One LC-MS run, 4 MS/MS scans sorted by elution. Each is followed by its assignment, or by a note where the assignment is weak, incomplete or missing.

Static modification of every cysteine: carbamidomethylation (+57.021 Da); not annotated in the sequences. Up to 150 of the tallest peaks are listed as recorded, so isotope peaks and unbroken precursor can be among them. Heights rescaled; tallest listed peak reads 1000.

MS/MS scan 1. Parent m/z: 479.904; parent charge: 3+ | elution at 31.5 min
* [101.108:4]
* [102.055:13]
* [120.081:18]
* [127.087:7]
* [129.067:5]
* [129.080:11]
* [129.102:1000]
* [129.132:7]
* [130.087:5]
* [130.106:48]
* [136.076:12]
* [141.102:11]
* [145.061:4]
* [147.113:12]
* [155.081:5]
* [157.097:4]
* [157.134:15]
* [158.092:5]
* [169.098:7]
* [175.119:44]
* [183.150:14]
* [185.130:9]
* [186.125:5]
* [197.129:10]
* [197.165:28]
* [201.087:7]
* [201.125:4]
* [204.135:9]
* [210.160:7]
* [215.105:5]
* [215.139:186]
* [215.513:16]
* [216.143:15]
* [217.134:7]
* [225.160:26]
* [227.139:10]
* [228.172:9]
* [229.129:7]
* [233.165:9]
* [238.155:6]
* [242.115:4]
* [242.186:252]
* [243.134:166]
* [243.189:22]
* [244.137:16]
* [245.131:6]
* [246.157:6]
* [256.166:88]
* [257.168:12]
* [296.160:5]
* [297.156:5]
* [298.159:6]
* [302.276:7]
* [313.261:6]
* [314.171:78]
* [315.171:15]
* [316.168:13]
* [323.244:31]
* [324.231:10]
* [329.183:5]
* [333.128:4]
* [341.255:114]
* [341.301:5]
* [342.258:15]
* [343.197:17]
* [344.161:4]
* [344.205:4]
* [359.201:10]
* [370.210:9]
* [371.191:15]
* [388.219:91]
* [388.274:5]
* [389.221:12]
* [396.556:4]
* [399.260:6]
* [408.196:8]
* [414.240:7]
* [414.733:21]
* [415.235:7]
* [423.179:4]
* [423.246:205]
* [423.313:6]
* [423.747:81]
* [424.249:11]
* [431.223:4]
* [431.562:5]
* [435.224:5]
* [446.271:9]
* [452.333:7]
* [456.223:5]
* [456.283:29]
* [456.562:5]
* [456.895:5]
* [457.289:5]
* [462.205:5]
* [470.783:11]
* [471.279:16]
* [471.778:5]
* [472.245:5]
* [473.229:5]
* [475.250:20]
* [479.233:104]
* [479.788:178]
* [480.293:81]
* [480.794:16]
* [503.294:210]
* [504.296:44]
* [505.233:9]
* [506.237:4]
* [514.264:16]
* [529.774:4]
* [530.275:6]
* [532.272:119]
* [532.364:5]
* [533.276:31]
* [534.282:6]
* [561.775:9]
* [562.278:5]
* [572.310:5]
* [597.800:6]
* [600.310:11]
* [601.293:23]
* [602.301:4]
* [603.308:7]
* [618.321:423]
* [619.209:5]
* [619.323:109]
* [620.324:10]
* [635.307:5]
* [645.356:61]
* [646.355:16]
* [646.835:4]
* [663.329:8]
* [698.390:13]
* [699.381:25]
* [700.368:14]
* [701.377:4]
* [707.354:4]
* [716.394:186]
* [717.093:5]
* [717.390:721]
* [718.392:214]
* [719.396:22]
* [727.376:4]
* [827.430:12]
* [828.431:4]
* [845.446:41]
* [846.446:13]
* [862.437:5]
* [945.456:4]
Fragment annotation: 175.119 = y1 +R, 663.329 = y5, 862.437 = y7 +AQ, 505.233 = y8^2 +M(ox), 561.775 = y9^2 +I, 635.307 = y10^2 +F, 456.223 = y11^3 +P, 169.098 = b2 +AP, 316.168 = b3 +F, 158.092 = y1-17, 945.456 = y8-64, 473.229 = y8-64^2, 529.774 = y9-64^2, 603.308 = y10-64^2, 298.159 = b3-18, 141.102 = a2, 101.108 = immonium K, 102.055 = immonium E, 120.081 = immonium F, 456.562 = y11^3 M+1, 456.895 = y11^3 M+2, 530.275 = y9-64^2 M+1, 562.278 = y9^2 M+1
Hits:
* APFIM(ox)AQECAKR, probability 50%
* YQHYEALAEQGK isolated at M+1, probability 25%
Likely also present: LEALGSPSGK [z=2] - 147.113 = y1, 204.135 = y2, 243.134 = b2, 314.171 = b3, 388.219 = y4, 475.250 = y5, 532.272 = y6, 645.356 = y7, 716.394 = y8

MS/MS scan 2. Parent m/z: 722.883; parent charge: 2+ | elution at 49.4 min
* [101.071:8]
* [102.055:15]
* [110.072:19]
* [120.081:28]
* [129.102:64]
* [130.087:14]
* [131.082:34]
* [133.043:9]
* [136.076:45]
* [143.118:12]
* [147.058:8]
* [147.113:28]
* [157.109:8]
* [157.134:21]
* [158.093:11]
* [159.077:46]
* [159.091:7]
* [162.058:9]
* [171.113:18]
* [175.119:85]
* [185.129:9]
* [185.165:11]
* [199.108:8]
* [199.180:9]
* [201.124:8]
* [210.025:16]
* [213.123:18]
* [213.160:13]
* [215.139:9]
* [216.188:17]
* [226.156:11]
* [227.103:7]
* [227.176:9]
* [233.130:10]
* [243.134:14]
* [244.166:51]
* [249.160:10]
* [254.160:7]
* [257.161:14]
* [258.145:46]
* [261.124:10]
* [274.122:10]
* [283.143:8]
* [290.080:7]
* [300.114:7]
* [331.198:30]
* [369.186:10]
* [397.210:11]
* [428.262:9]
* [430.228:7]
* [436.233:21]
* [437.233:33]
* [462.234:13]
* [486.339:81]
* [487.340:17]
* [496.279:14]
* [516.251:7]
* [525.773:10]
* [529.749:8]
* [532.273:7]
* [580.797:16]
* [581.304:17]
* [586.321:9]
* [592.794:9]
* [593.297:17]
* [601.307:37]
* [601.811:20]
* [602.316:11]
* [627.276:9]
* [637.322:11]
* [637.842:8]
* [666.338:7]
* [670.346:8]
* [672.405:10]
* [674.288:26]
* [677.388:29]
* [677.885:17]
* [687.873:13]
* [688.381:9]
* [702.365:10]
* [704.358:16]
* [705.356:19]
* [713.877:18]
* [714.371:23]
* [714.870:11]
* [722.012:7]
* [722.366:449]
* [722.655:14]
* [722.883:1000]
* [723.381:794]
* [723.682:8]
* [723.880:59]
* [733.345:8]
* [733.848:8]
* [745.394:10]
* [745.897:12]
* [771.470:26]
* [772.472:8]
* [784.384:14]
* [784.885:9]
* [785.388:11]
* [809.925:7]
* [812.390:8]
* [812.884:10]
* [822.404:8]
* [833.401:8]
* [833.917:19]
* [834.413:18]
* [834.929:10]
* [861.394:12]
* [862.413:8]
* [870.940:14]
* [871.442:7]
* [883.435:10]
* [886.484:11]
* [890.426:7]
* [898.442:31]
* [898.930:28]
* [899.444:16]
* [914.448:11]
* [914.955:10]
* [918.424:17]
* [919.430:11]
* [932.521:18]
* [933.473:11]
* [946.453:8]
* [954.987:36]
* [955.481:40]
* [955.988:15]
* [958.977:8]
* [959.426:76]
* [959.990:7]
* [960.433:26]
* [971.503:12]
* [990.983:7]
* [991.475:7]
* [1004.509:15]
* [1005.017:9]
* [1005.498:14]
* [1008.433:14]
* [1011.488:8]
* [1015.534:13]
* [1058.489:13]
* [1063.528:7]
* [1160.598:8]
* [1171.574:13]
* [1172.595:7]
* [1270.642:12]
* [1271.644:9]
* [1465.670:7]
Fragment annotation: 175.119 = y1 +R, 486.339 = y4 +VLV, 672.405 = y6 +AD, 771.470 = y7 +V, 886.484 = y8 +D, 1015.534 = y9 +E, 586.321 = y10^2 +R, 666.338 = y11^2 +C, 274.122 = b2 +IC, 430.228 = b3 +R, 674.288 = b5 +ED, 959.426 = b8 +VAD, 1058.489 = b9 +V, 529.749 = b9^2, 1171.574 = b10 +L, 1270.642 = b11 +V, 157.109 = y1-18, 158.093 = y1-17, 257.161 = y2-17, 713.877 = parent-18^2, 714.371 = parent-17^2, 722.883 = parent^2, 102.055 = immonium E, 133.043 = immonium C(cam), 487.340 = y4 M+1, 714.870 = parent-17^2 M+1, 723.381 = parent^2 M+1, 723.880 = parent^2 M+2, 772.472 = y7 M+1, 960.433 = b8 M+1, 1271.644 = b11 M+1
Hits:
* ICREDVADVLVR, probability 99%
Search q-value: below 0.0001
Protein: NAD(P)-binding domain-containing protein (Esi_0120_0054, D7FIH3)

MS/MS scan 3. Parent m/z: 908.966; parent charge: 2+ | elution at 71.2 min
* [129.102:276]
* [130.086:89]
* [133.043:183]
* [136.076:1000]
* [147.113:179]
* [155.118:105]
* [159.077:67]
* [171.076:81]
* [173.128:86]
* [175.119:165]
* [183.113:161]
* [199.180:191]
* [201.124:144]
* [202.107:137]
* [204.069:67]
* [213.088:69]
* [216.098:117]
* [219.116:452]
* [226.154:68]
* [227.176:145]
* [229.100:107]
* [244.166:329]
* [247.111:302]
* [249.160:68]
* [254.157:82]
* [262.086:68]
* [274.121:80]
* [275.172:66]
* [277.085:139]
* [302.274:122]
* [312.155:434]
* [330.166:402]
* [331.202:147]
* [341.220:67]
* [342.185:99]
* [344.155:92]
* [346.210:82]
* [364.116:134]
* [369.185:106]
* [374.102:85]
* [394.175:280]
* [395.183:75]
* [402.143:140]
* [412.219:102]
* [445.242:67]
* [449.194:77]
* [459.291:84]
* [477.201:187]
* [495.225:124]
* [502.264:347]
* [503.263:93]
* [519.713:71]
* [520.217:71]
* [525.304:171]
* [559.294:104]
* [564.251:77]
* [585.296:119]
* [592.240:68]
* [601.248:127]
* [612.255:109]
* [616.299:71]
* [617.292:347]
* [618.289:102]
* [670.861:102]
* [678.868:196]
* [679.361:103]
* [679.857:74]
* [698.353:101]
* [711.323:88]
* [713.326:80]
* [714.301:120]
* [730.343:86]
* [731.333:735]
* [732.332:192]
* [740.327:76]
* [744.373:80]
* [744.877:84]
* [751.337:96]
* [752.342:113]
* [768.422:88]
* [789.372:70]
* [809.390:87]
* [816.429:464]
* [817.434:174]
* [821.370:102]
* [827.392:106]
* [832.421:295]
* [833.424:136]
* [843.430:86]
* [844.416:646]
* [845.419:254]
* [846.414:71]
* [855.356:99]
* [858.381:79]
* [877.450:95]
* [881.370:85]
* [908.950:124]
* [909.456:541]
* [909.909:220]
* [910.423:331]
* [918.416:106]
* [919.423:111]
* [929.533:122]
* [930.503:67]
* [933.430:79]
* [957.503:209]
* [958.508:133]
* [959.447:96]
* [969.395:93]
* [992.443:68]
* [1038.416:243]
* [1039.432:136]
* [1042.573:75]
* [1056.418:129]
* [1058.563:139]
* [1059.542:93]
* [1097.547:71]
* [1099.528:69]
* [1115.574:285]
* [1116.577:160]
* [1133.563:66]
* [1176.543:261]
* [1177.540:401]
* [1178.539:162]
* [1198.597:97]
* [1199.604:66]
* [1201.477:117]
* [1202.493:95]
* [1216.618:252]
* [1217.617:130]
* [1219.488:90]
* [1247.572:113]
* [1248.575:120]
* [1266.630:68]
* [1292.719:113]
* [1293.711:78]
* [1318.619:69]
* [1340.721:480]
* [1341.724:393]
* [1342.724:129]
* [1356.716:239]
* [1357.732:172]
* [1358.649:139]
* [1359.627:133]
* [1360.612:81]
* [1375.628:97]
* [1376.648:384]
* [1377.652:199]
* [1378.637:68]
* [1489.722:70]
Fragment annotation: 147.113 = y1 +K, 275.172 = y2 +Q, 346.210 = y3 +A, 459.291 = y4 +L, 816.429 = y7 +PME, 1340.721 = y13, 670.861 = y13^2, 744.373 = y14^2 +M(ox), 201.124 = b2 +IS, 330.166 = b3 +E, 477.201 = b4 +M(ox), 1358.649 = b13, 129.102 = y1-18, 130.086 = y1-17, 843.430 = y16-18^2, 183.113 = b2-18, 312.155 = b3-18, 173.128 = a2, 744.877 = y14^2 M+1, 817.434 = y7 M+1, 1341.724 = y13 M+1, 1342.724 = y13 M+2
Hits:
* ISEM(ox)PGGSLLPMELAQK, probability 90%
Protein: TIC 20 related, plastid import (TIC, D8LTM8)

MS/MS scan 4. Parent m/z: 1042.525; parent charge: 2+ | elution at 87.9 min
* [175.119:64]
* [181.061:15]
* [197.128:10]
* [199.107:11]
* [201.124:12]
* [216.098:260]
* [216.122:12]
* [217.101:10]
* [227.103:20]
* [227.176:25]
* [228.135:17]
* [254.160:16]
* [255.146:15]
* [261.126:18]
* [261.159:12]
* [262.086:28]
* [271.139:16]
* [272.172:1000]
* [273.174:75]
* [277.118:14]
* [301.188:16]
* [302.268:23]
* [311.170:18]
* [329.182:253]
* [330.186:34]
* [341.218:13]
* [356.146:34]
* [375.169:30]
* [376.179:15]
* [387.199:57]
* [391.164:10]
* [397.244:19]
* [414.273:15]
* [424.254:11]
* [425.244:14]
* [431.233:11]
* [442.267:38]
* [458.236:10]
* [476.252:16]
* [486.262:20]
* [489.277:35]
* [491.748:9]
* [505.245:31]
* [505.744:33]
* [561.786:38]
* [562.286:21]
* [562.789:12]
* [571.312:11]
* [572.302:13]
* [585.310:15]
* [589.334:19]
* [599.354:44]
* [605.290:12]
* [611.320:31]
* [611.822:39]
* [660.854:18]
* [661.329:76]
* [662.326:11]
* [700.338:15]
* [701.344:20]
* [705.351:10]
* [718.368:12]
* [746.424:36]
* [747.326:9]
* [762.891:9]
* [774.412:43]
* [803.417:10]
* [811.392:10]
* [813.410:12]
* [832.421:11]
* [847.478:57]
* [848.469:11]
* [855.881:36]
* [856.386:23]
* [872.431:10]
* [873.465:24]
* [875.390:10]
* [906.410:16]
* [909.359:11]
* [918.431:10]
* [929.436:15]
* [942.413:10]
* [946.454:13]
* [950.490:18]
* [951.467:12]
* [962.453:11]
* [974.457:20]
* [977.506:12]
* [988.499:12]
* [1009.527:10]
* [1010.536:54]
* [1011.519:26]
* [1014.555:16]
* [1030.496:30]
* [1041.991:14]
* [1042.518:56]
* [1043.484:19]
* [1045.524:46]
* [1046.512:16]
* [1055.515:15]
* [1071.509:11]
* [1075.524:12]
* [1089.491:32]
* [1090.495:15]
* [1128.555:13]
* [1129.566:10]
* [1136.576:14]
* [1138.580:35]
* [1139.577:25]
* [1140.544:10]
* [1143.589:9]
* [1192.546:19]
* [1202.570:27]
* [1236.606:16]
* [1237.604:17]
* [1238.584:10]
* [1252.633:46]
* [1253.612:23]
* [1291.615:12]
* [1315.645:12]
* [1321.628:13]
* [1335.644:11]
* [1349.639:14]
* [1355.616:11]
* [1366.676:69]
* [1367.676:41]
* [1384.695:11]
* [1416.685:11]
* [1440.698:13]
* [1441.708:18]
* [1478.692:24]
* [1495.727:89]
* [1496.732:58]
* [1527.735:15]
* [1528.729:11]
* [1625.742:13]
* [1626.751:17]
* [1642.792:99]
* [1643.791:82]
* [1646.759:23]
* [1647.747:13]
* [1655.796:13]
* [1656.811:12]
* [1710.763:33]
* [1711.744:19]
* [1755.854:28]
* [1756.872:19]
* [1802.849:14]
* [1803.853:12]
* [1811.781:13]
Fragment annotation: 175.119 = y1 +R, 272.172 = y2 +P, 387.199 = y3 +D, 486.262 = y4 +V, 599.354 = y5 +L, 746.424 = y6 +F, 847.478 = y7 +T, 1010.536 = y8 +Y, 1138.580 = y9 +Q, 1252.633 = y10 +N, 1366.676 = y11 +N, 1495.727 = y12 +E, 1642.792 = y13 +F, 1755.854 = y14 +L, 216.098 = b2 +TN, 329.182 = b3 +L, 442.267 = b4 +L, 589.334 = b5 +F, 718.368 = b6 +E, 832.421 = b7 +N, 946.454 = b8 +N, 1237.604 = b10 +QY, 254.160 = y2-18, 255.146 = y2-17, 1349.639 = y11-17, 1478.692 = y12-17, 1625.742 = y13-17, 311.170 = b3-18, 424.254 = b4-18, 425.244 = b4-17, 572.302 = b5-17, 701.344 = b6-17, 929.436 = b8-17, 1321.628 = b11-17, 301.188 = a3, 414.273 = a4, 227.176 = int. LL, 228.135 = int. NL, 261.159 = int. LF, 277.118 = int. FE, 341.218 = int. NLL, 391.164 = int. FEN, 217.101 = b2 M+1, 273.174 = y2 M+1, 330.186 = b3 M+1, 1139.577 = y9 M+1, 1367.676 = y11 M+1, 1496.732 = y12 M+1, 1626.751 = y13-17 M+1, 1643.791 = y13 M+1, 1756.872 = y14 M+1
Hits:
* TNLLFENNQYTFLVDPR, probability 99%
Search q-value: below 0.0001
Protein: Large ribosomal subunit protein uL23c (rpl23, D1J750)

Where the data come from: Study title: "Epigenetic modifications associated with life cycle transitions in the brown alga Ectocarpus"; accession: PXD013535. Material from Ectocarpus siliculosus was analysed. Experimental condition: strain: Ec32; material: histones from isolated nuclei; extract: acid-extracted histones, SDS-PAGE gel band, protease digest. The sample was digested using trypsin. Run on Q Exactive HF-X, fragmented with HCD.